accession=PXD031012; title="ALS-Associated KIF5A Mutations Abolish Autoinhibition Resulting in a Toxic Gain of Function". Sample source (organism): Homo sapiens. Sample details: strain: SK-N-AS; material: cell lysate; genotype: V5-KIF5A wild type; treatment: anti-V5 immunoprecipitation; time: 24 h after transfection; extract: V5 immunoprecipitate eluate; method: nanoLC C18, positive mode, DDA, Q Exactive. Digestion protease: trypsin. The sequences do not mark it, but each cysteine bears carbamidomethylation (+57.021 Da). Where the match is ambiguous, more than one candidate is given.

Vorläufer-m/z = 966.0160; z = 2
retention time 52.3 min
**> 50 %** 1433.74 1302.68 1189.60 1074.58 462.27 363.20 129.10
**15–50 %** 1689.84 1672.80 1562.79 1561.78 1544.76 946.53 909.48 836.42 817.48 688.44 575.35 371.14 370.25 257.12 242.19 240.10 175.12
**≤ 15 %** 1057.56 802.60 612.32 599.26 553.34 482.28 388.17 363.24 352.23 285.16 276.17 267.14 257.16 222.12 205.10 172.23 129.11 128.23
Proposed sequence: LKQQMLDQEELLVSTR
Reliability: confident, 99%
Matched intensity: 83%
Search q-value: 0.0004
Observed mass: 1930.017 Da
Stretches of unproven order: none
Peak annotations:
175.12 y1
242.19 b2
257.12 internal QQ
257.16 internal KQ
276.17 y2
352.23 b3-H2O
363.20 y3
370.25 b3
388.17 internal QQM
462.27 y4
575.35 y5
612.32 b5-NH3
688.44 y6
817.48 y7
836.42 y14-H2O++
909.48 y15++
946.53 y8
1057.56 y9-NH3
1074.58 y9
1189.60 y10
1302.68 y11
1433.74 y12
1544.76 y13-NH3
1561.78 y13
1562.79 y13 isotope
1672.80 y14-NH3
1689.84 y14